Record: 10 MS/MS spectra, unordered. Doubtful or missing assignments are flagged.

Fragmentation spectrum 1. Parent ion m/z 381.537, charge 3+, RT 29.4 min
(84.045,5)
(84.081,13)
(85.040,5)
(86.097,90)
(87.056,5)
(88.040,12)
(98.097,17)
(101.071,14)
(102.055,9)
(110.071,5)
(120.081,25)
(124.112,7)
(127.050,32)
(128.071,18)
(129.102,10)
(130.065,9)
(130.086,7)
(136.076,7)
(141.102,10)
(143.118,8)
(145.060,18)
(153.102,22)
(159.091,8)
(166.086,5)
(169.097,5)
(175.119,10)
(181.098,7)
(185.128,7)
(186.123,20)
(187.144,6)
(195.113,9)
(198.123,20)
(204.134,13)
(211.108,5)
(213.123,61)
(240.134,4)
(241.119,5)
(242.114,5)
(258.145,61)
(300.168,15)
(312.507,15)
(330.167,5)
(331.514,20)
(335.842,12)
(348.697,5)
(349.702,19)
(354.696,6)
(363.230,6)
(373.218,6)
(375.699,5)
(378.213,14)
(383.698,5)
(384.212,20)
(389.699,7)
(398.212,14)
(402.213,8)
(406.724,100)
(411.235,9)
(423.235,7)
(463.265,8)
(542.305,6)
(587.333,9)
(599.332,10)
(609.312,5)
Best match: SKSKQHQGNK isolated at M+1 (unlikely); else SKSKQHQGN(+0.98)K (unlikely)
Either deamidation, or the instrument picked a heavier isotope.
Ion assignments (best match): 84.045 imm Q-NH3, 84.081 imm K-NH3, 87.056 imm N, 101.071 imm Q, 110.071 imm H, 129.102 y1-H2O, 130.086 y1-NH3, 198.123 b2-H2O, 300.168 y3-H2O, 348.697 b6^2

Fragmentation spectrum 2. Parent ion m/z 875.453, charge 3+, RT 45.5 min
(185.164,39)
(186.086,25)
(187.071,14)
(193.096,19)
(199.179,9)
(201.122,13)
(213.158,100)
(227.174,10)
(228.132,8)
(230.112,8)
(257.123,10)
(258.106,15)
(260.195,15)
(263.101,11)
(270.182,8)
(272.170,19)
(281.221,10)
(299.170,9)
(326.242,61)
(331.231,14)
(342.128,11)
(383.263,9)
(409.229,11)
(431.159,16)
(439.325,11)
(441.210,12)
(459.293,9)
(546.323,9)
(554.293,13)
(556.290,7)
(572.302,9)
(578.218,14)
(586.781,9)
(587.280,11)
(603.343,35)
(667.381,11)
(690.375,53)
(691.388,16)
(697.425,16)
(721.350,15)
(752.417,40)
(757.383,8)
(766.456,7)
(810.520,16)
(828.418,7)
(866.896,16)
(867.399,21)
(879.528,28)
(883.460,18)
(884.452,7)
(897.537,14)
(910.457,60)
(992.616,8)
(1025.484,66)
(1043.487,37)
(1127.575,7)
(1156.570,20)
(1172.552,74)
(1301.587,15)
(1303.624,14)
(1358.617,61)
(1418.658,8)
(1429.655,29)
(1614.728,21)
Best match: none found

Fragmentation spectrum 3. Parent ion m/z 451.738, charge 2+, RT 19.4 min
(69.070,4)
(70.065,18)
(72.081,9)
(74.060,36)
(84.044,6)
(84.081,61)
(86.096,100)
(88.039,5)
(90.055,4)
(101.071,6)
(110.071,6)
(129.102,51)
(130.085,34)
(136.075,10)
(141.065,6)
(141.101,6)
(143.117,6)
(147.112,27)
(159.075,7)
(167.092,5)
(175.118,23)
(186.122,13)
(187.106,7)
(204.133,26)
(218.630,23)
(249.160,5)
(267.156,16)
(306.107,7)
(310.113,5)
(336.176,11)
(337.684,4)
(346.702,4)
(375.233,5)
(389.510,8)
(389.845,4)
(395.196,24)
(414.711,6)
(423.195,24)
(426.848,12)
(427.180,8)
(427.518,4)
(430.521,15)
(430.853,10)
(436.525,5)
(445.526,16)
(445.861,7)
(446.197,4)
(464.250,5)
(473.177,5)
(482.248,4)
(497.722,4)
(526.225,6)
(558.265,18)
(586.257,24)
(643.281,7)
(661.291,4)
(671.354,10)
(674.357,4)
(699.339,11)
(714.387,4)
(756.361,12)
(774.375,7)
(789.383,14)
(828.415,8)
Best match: IDH(+57.02)YLGK (likely)
Ion assignments: 84.081 imm K-NH3, 86.096 imm L/I, 88.039 imm D, 110.071 imm H, 129.102 y1-H2O, 130.085 y1-NH3, 136.075 imm Y, 147.112 y1, 186.122 y2-H2O, 187.106 y2-NH3, 204.133 y2, 337.684 y5^2, 395.196 y6^2, 423.195 b3, 473.177 DH(+57.02)Y internal, 558.265 a4, 586.257 b4, 674.357 y5, 699.339 b5, 756.361 b6, 789.383 y6

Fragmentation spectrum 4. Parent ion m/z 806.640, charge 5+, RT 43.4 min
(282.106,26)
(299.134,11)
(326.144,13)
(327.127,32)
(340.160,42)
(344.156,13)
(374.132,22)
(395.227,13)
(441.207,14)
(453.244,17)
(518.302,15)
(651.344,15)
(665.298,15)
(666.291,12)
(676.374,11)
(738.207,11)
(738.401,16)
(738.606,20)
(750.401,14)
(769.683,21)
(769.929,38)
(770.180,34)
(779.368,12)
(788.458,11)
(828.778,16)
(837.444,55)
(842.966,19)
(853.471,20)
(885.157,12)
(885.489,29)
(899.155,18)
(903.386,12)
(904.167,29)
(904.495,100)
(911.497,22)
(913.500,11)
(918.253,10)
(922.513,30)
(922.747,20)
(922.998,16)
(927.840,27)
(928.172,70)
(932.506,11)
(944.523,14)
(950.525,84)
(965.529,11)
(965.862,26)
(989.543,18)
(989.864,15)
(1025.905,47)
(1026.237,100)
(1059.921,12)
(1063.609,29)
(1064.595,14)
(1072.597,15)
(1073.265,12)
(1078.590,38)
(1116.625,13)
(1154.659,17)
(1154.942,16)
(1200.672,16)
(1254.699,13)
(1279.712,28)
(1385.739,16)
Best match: (+57.02)-QASPQNLGTPGLLHPQTSPLLHSLVGQHILSVQQFTK (unlikely)
Ion assignments: 326.144 b3-H2O, 327.127 b3-NH3, 340.160 PQN internal, 344.156 b3, 395.227 y3, 441.207 b4, 453.244 PQNL internal, 518.302 PGLLH internal, 651.344 y5, 665.298 b6-H2O, 779.368 b7-NH3, 837.444 y7, 842.966 y15^2, 853.471 y23^3, 899.155 y24^3, 911.497 y16^2, 932.506 y8-H2O, 950.525 y8, 1025.905 y28^3, 1026.237 y28^3 M+1, 1063.609 y9, 1064.595 y19-NH3^2, 1078.590 y30^3, 1116.625 y20^2, 1200.672 y10, 1279.712 y23^2, 1385.739 y12

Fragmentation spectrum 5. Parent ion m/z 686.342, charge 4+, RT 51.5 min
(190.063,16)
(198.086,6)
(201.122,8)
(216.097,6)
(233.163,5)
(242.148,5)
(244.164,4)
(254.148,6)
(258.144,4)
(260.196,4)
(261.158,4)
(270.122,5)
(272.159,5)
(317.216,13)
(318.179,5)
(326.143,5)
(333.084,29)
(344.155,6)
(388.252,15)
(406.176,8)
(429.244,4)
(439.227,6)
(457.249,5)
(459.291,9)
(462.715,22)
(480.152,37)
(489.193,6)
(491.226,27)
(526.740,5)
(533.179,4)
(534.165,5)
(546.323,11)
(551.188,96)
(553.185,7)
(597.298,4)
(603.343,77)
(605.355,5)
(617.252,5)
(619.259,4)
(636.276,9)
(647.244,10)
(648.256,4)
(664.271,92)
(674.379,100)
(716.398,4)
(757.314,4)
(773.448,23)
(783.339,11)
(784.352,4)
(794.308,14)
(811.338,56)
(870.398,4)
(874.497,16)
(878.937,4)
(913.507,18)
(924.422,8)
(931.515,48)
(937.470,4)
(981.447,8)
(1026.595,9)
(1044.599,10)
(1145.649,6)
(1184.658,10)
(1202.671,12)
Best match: (+57.02)-C(+57.02)DFALFLGASSENAGTLGTVAGSAAGLK (likely); else C(+57.02)D(+57.02)FALFLGASSENAGTLGTVAGSAAGLK (unlikely)
Too few site-determining ions to place the modification firmly.
Ion assignments (best match): 190.063 a1, 198.086 GAS-H2O internal, 201.122 TV internal, 216.097 GAS internal, 233.163 LF-CO internal, 242.148 LGA internal, 254.148 GTL-H2O internal, 258.144 GTV internal, 260.196 y2, 261.158 LF internal, 272.159 GTL internal, 317.216 y3, 318.179 FLG internal, 333.084 b2, 344.155 NAGT internal, 388.252 y4, 459.291 y5, 480.152 b3, 533.179 b4-H2O, 546.323 y6, 551.188 b4, 603.343 y7, 636.276 a5, 664.271 b5, 674.379 y8, 773.448 y9, 811.338 b6, 874.497 y10, 913.507 y11-H2O, 924.422 b7, 931.515 y11, 981.447 b8, 1026.595 y12-H2O, 1044.599 y12, 1145.649 y13, 1184.658 y14-H2O, 1202.671 y14

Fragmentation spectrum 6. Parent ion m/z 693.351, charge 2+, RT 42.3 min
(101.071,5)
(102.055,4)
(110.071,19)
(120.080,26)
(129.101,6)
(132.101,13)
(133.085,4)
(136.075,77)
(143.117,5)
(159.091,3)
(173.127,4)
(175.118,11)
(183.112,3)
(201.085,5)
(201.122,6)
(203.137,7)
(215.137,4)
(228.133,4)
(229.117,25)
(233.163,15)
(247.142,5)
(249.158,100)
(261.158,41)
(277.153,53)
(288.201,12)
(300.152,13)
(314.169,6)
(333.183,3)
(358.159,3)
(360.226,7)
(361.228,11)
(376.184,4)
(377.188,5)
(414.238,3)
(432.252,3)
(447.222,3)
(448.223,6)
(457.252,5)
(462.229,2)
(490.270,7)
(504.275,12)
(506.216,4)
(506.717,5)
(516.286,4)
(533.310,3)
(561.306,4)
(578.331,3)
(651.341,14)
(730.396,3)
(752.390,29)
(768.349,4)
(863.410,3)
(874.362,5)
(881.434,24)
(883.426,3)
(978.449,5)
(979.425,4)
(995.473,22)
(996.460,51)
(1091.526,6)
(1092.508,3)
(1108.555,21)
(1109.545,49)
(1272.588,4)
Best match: LYLN(+0.98)ETFSELR (confident)
Ion assignments: 102.055 imm E, 120.080 imm F, 136.075 imm Y, 175.118 y1, 201.122 LN(+0.98)-CO internal, 229.117 LN(+0.98) internal, 249.158 a2, 277.153 b2, 288.201 y2, 358.159 LN(+0.98)E internal, 504.275 y4, 651.341 y5, 752.390 y6, 881.434 y7, 978.449 y8-H2O, 979.425 y8-NH3, 996.460 y8, 1091.526 y9-H2O, 1092.508 y9-NH3, 1109.545 y9

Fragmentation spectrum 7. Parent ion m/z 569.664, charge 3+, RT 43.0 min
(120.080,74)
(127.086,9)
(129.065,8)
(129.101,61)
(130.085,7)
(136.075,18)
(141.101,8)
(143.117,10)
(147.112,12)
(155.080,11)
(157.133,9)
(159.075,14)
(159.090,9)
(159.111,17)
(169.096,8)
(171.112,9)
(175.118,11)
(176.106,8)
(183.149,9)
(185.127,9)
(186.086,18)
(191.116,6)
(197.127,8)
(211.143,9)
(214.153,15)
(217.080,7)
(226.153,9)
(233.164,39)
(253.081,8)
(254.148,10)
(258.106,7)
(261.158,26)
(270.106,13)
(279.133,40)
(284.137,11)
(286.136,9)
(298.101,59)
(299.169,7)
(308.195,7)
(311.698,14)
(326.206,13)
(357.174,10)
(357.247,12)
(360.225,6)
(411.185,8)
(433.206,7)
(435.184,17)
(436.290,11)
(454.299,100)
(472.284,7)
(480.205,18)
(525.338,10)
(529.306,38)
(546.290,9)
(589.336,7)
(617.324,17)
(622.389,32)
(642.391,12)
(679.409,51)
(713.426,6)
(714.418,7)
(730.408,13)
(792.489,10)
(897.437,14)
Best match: LFVE(+57.02)ALGQIGPAPPLK (probable)
Ion assignments: 120.080 imm F, 127.086 GP-CO internal, 129.101 y1-H2O, 130.085 y1-NH3, 141.101 PA-CO internal, 143.117 LG-CO internal, 147.112 y1, 155.080 GP internal, 157.133 AL-CO internal, 169.096 PA internal, 171.112 LG internal, 183.149 PL-CO internal, 185.127 AL internal, 186.086 GQ internal, 211.143 PL internal, 233.164 a2, 258.106 E(+57.02)A internal, 261.158 b2, 286.136 VE(+57.02) internal, 299.169 LGQ internal, 308.195 PPL internal, 311.698 y6^2, 357.174 VE(+57.02)A internal, 357.247 y3, 360.225 b3, 433.206 FVE(+57.02) internal, 436.290 y4-H2O, 454.299 y4, 525.338 y5, 546.290 b4, 617.324 b5, 622.389 y6, 679.409 y7, 730.408 b6, 792.489 y8

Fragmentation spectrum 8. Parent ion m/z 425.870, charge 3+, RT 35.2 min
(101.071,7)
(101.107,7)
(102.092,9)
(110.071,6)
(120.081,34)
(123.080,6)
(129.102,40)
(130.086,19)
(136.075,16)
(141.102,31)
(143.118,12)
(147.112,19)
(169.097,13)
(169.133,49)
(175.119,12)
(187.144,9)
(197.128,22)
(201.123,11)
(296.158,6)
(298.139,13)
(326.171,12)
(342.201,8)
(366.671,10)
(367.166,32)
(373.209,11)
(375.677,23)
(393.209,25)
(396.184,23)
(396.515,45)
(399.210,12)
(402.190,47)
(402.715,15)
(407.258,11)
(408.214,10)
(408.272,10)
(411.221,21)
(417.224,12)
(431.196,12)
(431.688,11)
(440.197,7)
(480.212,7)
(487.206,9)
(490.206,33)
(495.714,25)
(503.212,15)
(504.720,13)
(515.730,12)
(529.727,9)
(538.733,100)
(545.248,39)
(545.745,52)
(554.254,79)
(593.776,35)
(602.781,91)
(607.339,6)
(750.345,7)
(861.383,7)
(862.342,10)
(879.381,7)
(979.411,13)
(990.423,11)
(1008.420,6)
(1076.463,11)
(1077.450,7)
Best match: none found

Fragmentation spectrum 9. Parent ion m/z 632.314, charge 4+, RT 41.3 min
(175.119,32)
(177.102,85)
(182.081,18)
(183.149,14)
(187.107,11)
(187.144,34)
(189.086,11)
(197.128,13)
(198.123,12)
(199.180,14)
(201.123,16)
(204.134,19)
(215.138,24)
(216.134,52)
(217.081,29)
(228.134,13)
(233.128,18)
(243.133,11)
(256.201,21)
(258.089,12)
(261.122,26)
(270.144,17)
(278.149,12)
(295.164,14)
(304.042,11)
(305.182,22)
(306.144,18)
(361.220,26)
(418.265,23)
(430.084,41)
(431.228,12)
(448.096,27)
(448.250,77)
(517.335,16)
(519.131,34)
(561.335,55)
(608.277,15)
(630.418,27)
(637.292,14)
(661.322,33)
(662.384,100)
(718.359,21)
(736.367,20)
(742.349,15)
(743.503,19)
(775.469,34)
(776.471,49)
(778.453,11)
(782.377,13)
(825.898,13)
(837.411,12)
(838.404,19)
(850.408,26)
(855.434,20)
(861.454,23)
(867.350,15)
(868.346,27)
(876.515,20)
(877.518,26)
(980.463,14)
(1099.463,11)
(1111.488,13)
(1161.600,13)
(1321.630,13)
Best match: no peptide assigned

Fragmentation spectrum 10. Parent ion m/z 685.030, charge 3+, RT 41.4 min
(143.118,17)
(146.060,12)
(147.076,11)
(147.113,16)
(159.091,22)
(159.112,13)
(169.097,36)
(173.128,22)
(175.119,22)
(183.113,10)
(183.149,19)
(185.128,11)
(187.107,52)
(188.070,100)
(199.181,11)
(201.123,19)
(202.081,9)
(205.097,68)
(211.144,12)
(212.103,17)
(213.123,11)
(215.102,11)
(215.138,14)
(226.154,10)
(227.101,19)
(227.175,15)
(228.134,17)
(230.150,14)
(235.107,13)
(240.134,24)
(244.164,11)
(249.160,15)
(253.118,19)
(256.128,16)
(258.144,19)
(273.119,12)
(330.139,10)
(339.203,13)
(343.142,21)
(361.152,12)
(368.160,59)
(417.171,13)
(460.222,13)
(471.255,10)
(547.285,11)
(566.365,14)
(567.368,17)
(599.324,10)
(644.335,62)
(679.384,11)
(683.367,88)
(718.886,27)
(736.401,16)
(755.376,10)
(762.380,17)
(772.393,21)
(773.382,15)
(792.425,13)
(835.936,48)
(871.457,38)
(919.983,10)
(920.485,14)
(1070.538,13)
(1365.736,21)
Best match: DVPASFAPAC(+57.02)LSH(+57.02)EIIIR (unlikely); else DVPASFAPAC(+57.02)LSHE(+57.02)IIIR (unlikely)
Too few site-determining ions to place the modification firmly.
Ion assignments (best match): 175.119 y1, 187.107 a2, 215.102 b2, 240.134 APA internal, 256.128 PAS internal, 343.142 C(+57.02)LS-H2O internal, 361.152 C(+57.02)LS internal, 599.324 y9^2, 683.367 y11^2, 718.886 y12^2, 792.425 y13^2, 835.936 y14^2, 871.457 y15^2, 919.983 y16^2, 920.485 y16^2 M+1, 1365.736 y11

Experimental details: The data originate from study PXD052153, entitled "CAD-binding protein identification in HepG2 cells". The biological source of the sample is Homo sapiens. Conditions of this sample: strain: HepG2; material: cell lysate; genotype: stable expression of FLAG-tagged CAD; treatment: pull-down with bait FLAG-CAD; extract: anti-FLAG M2 affinity purification, on-bead tryptic digest. The proteins underwent trypsin digestion. The instrument in this experiment was Q Exactive; ions were fragmented by HCD.